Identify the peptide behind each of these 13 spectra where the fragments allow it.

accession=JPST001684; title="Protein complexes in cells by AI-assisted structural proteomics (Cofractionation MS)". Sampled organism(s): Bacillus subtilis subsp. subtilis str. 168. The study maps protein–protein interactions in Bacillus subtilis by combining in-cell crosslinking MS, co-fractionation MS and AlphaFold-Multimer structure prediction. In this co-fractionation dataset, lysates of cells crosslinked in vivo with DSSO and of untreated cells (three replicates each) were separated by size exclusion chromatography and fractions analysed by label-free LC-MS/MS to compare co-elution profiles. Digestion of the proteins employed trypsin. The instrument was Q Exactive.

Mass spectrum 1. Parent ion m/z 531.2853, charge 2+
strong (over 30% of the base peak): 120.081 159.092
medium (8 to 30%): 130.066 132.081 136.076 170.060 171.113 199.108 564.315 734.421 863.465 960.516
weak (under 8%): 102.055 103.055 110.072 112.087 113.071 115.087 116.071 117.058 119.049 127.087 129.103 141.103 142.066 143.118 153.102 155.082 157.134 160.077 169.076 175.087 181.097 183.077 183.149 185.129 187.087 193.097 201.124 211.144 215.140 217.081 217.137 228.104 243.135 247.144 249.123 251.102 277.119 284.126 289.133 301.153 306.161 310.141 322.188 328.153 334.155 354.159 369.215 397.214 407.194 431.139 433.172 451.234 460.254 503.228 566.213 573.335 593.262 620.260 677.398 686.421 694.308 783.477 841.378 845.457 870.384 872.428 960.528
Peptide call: unidentified
Measured neutral mass: 1060.556 Da

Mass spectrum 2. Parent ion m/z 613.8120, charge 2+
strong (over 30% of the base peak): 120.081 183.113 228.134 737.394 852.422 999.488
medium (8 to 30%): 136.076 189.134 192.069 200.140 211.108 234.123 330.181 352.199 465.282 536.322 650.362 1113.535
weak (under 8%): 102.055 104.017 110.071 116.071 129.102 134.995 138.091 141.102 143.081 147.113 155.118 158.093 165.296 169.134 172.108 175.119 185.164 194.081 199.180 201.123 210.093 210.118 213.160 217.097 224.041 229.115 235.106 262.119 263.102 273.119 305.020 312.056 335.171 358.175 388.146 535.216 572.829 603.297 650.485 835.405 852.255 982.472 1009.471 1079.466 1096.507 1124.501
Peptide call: LNFDSNALYR(+14.02)
Confidence: 0.90
Lower-ranked matches: none in contention
Precursor mass error: +0.3 ppm; Bonds covered: 9 of 9; Measured neutral mass: 1225.609 Da
Assignments: {"999.488": "y8+", "737.394": "y6+", "228.134": "b2+", "852.422": "y7+", "120.081": "imm F", "211.108": "b2-NH3+", "1113.535": "y9+", "352.199": "y2+", "200.140": "a2+", "234.123": "internal NF-CO", "536.322": "y4+", "650.362": "y5+", "465.282": "y3+", "189.134": "y1+", "136.076": "imm Y", "262.119": "internal NF", "335.171": "y2-NH3+", "1096.507": "y9-NH3+", "273.119": "internal SNA", "358.175": "b3-NH3+", "982.472": "y8-NH3+", "263.102": "internal FD", "235.106": "internal FD-CO", "172.108": "y1-NH3+", "388.146": "internal DSNA"}

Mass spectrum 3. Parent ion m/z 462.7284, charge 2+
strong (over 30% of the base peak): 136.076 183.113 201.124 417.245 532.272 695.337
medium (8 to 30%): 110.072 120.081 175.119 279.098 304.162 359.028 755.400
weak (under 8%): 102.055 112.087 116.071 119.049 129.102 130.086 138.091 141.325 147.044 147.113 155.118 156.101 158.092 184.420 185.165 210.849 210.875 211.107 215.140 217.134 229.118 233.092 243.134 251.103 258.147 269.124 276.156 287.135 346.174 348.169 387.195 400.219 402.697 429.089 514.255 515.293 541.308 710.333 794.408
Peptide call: EVYDLER selected as M+1
Confidence: 0.99
Lower-ranked matches: none in contention
Bonds covered: 6 of 6; Measured neutral mass: 923.442 Da (M+1 peak)
Assignments: {"136.076": "imm Y", "201.124": "a2+", "532.272": "y4+", "695.337": "y5+", "417.245": "y3+", "175.119": "y1+", "279.098": "internal YD", "304.162": "y2+", "229.118": "b2+", "211.107": "b2-H2O+", "102.055": "a1+", "251.103": "internal YD-CO", "287.135": "y2-NH3+", "400.219": "y3-NH3+", "348.169": "y5++", "215.140": "internal LE-CO", "243.134": "internal LE", "158.092": "y1-NH3+", "794.408": "y6+", "112.087": "imm R-NH3"}

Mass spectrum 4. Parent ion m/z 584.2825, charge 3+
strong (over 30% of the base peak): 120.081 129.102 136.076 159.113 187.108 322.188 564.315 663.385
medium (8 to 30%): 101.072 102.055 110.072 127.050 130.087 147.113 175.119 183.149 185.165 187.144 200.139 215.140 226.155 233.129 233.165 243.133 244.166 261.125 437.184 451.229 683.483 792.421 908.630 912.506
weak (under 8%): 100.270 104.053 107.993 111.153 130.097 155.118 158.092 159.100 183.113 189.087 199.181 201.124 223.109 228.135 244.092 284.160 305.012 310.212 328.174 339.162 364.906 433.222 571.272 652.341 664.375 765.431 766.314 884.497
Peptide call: SVIEDDGNQEVIEFR selected as M+1
Confidence: 0.99
Lower-ranked matches: none in contention
Bonds covered: 7 of 14; Measured neutral mass: 1749.826 Da (M+1 peak)
Assignments: {"159.113": "a2+", "564.315": "y4+", "120.081": "imm F", "322.188": "y2+", "187.108": "b2+", "663.385": "y5+", "451.229": "y3+", "792.421": "y6+", "175.119": "y1+", "102.055": "imm E", "243.133": "internal IE", "215.140": "internal IE-CO", "101.072": "imm Q", "158.092": "y1-NH3+", "433.222": "y3-H2O+"}

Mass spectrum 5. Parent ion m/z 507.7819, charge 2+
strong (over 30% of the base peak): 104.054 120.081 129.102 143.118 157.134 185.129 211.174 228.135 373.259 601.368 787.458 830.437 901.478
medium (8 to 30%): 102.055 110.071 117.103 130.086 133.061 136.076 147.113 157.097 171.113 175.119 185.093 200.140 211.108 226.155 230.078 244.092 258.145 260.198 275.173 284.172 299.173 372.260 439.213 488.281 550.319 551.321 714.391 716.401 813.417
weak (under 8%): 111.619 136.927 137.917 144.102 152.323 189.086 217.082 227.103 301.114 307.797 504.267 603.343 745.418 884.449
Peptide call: IANDID(+14.02)AIR
Confidence: 0.55
Lower-ranked matches: IANDIDAIR(+14.02) (confidence 0.20)
Localization is not certain.
Measured neutral mass: 1013.549 Da
Assignments, assuming the first: {"830.437": "y7+", "157.134": "a2+", "185.129": "b2+", "901.478": "y8+", "601.368": "y5+", "488.281": "y4+", "716.401": "y6+", "299.173": "b3+", "175.119": "y1+", "813.417": "y7-NH3+", "884.449": "y8-NH3+", "301.114": "internal AND"}

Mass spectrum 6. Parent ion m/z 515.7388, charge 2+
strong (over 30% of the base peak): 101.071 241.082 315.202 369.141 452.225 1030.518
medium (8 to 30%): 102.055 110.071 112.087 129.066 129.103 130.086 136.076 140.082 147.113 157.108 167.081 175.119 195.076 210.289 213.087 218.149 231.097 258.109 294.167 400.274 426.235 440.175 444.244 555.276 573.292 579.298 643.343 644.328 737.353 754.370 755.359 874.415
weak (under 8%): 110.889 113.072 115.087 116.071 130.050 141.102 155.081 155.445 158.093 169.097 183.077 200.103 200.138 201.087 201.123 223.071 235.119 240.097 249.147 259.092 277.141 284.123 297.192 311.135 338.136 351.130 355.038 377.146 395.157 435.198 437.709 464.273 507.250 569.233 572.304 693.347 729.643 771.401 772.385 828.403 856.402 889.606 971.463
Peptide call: EEQAQ(+0.98)EPAK
Confidence: 0.98
Lower-ranked matches: none in contention
Precursor mass error: +1.5 ppm; Bonds covered: 7 of 8; Measured neutral mass: 1029.463 Da
Assignments: {"315.202": "y3+", "241.082": "b2-H2O+", "369.141": "b3-H2O+", "101.071": "imm Q", "147.113": "y1+", "231.097": "a2+", "426.235": "y4-H2O+", "644.328": "y6+", "129.103": "y1-H2O+", "102.055": "a1+", "258.109": "internal EQ", "444.244": "y4+", "130.086": "y1-NH3+", "218.149": "y2+", "755.359": "y7-NH3+", "754.370": "y7-H2O+", "555.276": "y5-H2O+", "573.292": "y5+", "440.175": "b4-H2O+", "772.385": "y7+", "259.092": "b2+", "200.138": "y2-H2O+", "200.103": "internal QA", "240.097": "internal EQ-H2O", "201.123": "y2-NH3+", "201.087": "internal AQ(+0.98)", "297.192": "y3-H2O+", "169.097": "internal PA", "141.102": "internal PA-CO"}

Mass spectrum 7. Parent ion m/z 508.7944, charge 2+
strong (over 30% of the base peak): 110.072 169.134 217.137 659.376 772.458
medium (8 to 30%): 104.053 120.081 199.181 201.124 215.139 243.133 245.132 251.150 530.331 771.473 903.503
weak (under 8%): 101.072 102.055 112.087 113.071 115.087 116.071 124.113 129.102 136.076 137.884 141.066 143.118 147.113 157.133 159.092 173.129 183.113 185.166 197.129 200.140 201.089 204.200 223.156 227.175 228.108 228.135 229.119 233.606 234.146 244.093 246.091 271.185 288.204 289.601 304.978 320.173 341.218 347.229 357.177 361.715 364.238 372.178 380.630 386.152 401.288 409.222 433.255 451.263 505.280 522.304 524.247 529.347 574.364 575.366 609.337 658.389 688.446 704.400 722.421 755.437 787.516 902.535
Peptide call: LMLEQ(+0.98)ILR
Confidence: 0.99
Lower-ranked matches: none in contention
Precursor mass error: +0.6 ppm; Bonds covered: 6 of 7; Measured neutral mass: 1015.574 Da
Assignments: {"772.458": "y6+", "217.137": "a2+", "659.376": "y5+", "245.132": "b2+", "903.503": "y7+", "530.331": "y4+", "104.053": "imm M", "102.055": "imm E", "401.288": "y3+", "288.204": "y2+", "372.178": "internal LEQ(+0.98)", "112.087": "imm R-NH3", "755.437": "y6-NH3+"}

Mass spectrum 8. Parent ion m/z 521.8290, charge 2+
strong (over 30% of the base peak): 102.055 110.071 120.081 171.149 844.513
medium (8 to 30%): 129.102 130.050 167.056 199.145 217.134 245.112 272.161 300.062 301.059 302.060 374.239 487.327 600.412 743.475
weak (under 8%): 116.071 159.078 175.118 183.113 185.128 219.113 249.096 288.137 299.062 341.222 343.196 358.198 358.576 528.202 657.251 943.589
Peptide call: VVTE(+14.02)IINLK
Confidence: 0.90
Lower-ranked matches: none in contention
Precursor mass error: +0.0 ppm; Bonds covered: 6 of 8; Measured neutral mass: 1041.643 Da
Assignments: {"171.149": "a2+", "844.513": "y7+", "199.145": "b2+", "129.102": "y1-H2O+", "374.239": "y3+", "487.327": "y4+", "600.412": "y5+", "743.475": "y6+", "943.589": "y8+", "341.222": "internal IIN", "358.198": "internal TE(+14.02)I"}

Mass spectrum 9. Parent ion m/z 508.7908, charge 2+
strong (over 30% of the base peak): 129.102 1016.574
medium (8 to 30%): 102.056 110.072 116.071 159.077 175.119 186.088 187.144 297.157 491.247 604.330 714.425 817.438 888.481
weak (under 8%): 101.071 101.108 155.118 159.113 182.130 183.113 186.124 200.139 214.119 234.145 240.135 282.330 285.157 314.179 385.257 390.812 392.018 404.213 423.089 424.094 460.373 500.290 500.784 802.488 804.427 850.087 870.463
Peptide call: KANVLSGGE(+14.02)K
Confidence: 0.85
Lower-ranked matches: none in contention
Precursor mass error: +0.8 ppm; Bonds covered: 7 of 9; Measured neutral mass: 1015.567 Da
Assignments: {"129.102": "y1-H2O+", "1016.574": "prec+", "888.481": "y9+", "817.438": "y8+", "604.330": "y6+", "491.247": "y5+", "297.157": "b3-NH3+", "404.213": "y4+", "183.113": "b2-NH3+", "285.157": "internal ANV", "182.130": "b2-H2O+", "200.139": "b2+", "101.108": "a1+", "870.463": "b9+", "314.179": "b3+"}

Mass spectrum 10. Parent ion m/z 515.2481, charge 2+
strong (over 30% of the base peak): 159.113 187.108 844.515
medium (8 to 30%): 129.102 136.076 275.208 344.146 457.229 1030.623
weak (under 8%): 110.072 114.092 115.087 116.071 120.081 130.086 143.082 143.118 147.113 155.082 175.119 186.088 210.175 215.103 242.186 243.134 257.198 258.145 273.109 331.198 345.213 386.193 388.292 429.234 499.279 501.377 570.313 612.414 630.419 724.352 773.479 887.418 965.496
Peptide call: not identified
Measured neutral mass: 1028.482 Da

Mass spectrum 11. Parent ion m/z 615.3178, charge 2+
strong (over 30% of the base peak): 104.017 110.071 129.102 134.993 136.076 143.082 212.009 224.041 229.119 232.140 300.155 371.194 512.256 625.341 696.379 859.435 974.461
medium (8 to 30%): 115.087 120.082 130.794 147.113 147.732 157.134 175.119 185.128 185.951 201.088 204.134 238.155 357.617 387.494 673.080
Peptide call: AAIDYAIE(+14.02)HGR
Confidence: 0.85
Lower-ranked matches: none in contention
Precursor mass error: +0.8 ppm; Bonds covered: 8 of 10; Measured neutral mass: 1228.621 Da
Assignments: {"974.461": "y8+", "859.435": "y7+", "696.379": "y6+", "110.071": "imm H", "300.155": "internal AID", "143.082": "b2+", "625.341": "y5+", "229.119": "internal ID", "512.256": "y4+", "232.140": "y2+", "371.194": "b4+", "136.076": "imm Y", "185.128": "internal AI", "115.087": "a2+", "175.119": "y1+", "157.134": "internal AI-CO", "238.155": "b3-H2O+"}

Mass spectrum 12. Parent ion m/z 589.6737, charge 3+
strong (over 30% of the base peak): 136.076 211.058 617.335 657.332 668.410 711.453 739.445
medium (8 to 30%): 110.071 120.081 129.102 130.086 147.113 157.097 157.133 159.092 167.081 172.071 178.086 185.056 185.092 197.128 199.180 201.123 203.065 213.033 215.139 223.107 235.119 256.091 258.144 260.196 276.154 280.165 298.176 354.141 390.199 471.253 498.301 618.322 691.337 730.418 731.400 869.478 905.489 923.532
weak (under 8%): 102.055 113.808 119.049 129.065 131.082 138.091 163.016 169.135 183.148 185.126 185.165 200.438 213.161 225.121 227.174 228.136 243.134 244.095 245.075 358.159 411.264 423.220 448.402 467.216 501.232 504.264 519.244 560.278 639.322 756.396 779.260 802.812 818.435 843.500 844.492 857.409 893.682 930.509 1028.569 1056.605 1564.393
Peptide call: RLLDLGAPSIIVQ(+0.98)NEK
Confidence: 0.90
Lower-ranked matches: RLLDLGAPSIIVQN(+0.98)EK (confidence 0.05)
Localization is not certain.
Precursor mass error: +3.1 ppm; Bonds covered: 9 of 15; Measured neutral mass: 1765.999 Da
Assignments, assuming the first: {"739.445": "b7+", "668.410": "b6+", "711.453": "a7+", "147.113": "y1+", "129.102": "y1-H2O+", "731.400": "y6+", "498.301": "b4+", "276.154": "y2+", "130.086": "y1-NH3+", "258.144": "y2-H2O+", "390.199": "y3+", "280.165": "internal PSI-H2O", "923.532": "b9+", "298.176": "internal PSI", "1028.569": "y9+", "102.055": "imm E", "519.244": "y4+", "844.492": "y7+", "501.232": "y4-H2O+"}

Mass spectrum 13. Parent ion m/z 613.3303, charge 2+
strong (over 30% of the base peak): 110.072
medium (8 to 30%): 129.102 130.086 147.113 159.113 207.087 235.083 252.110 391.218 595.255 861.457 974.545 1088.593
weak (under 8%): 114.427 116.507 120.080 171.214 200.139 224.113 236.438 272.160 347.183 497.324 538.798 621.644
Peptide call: HNLSAAQLTE(+14.02)K
Confidence: 0.90
Lower-ranked matches: none in contention
Precursor mass error: -0.2 ppm; Bonds covered: 5 of 10; Measured neutral mass: 1224.646 Da
Assignments: {"110.072": "imm H", "252.110": "b2+", "129.102": "y1-H2O+", "147.113": "y1+", "1088.593": "y10+", "974.545": "y9+", "861.457": "y8+", "130.086": "y1-NH3+", "235.083": "b2-NH3+", "391.218": "y3+", "272.160": "y2-H2O+", "347.183": "b3-H2O+", "224.113": "a2+"}